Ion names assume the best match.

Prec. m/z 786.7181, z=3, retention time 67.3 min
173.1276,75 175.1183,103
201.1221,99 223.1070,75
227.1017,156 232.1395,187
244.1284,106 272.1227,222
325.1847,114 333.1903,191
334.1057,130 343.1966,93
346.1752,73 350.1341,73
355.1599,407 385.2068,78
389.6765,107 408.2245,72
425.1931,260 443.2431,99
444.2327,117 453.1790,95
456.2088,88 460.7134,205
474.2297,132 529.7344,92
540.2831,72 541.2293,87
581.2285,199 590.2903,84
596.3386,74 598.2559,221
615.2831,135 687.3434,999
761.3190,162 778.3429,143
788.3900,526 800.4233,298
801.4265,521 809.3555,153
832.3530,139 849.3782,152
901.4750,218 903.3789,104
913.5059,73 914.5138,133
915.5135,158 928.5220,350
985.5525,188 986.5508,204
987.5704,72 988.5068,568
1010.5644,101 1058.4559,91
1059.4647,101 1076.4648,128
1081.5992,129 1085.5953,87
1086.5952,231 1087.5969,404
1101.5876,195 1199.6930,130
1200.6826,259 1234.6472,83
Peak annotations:
ion	m/z
int LS-CO	173.1276
int LS	201.1221
int PE	227.1017
y2	333.1903
int PEQ	355.1599
b6++	389.6765
b7++	425.1931
int TPEQ	456.2088
b8++	460.7134
y4	590.2903
b5-NH3	598.2559
b5	615.2831
y5	687.3434
b6-NH3	761.3190
b6	778.3429
y6	788.3900
b7-NH3	832.3530
b7	849.3782
y7	901.4750
y8	988.5068
b10-H2O	1076.4648
y9	1101.5876
First choice: QSNNK(carb)YAASSYLSLTPEQWK
Estimated confidence: 75%
Not ruled out: (carb)-QSNNKYAASSYLSLTPEQWK, probability 10%
These differ only in where the modification sits.
Observed mass: 2357.132 Da

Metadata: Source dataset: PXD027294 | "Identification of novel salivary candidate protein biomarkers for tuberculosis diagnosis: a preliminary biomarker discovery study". The sample material stems from Homo sapiens. The sample: material: saliva. The protease used was trypsin. Fragmentation was carried out by HCD, with Q Exactive as the instrument.